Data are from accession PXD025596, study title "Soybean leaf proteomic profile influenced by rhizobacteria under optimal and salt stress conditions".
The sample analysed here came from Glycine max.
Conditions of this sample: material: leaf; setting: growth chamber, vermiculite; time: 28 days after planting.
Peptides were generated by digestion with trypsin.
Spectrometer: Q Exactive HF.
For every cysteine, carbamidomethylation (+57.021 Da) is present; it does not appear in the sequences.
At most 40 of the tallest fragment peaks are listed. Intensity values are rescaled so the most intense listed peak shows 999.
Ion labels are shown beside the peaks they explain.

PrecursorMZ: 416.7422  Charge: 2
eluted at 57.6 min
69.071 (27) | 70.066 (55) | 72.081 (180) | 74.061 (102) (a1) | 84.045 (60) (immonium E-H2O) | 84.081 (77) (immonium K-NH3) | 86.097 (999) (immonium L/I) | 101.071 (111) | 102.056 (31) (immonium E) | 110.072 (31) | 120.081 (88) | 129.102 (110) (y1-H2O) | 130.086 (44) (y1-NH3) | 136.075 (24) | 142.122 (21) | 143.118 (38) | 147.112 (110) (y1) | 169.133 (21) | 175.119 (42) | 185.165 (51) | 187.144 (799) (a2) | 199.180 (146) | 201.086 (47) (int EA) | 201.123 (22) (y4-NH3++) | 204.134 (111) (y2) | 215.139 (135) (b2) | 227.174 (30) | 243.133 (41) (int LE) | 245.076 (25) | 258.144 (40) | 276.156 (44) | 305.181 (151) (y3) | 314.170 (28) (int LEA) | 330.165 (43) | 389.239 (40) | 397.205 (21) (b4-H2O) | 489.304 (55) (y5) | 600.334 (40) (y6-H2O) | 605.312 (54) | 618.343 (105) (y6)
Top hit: TLEALTGK 99%
PTMs: none
Calculated mass: 831.4702 Da
Bond coverage: 5 of 7
Taxon: Glycine max
Order taken from the database: T1-L2, A4-L5